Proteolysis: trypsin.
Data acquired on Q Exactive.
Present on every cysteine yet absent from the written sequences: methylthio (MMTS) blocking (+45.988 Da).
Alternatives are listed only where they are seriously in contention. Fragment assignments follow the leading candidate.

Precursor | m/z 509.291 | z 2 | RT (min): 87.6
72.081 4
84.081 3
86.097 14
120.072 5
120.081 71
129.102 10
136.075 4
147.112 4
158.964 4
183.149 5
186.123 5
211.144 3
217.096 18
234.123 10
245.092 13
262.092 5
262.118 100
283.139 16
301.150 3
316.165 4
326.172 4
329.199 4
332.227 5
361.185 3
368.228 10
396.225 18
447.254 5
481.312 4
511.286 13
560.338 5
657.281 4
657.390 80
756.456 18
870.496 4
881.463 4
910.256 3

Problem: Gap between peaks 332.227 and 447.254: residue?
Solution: The gap equals 115.027 and corresponds to aspartate (D), which has a residue mass of 115.027.

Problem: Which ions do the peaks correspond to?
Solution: {"immonium V": 72.081, "immonium K-NH3": 84.081, "immonium L/I": 86.097, "immonium F": 120.081, "y1-H2O": 129.102, "y1": 147.112, "int PL-CO": 183.149, "int GK": 186.123, "int PL": 211.144, "a2": 234.123, "b2-NH3": 245.092, "b2": 262.118, "int DGK": 301.150, "int PLD": 326.172, "y6++": 329.199, "y3": 332.227, "b3": 361.185, "y4": 447.254, "int PLDGK": 511.286, "y5": 560.338, "y6": 657.390, "y7": 756.456, "y8": 870.496}

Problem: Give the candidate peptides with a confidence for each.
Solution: FNVPLDGKK (prob. 0.99)

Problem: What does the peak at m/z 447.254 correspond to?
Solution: Peak m/z 447.254 -> y4: the last 4 residues (DGKK), charge 1+.